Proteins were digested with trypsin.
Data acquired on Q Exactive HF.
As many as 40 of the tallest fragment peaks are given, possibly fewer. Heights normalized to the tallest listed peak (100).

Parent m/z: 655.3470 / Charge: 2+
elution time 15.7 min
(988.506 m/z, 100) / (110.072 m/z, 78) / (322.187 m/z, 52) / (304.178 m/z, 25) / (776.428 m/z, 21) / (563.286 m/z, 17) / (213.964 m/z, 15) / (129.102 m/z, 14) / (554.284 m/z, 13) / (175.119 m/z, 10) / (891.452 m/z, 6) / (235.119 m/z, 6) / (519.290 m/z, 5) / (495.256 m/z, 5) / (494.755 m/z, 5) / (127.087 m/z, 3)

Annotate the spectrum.
175.12 = y1 +R | 519.29 = y5 | 776.43 = y7 +KE | 891.45 = y8 +D | 988.51 = y9 +P | 494.76 = y9++ | 563.29 = y10++ +H | 322.19 = b3 +ALH | 554.28 = y10-H2O++ | 304.18 = b3-H2O | 235.12 = internal HP | 110.07 = imm(H) | 495.26 = y9++ iso1

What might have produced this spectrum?
ALHPDKESSIGR
Confidence: 99%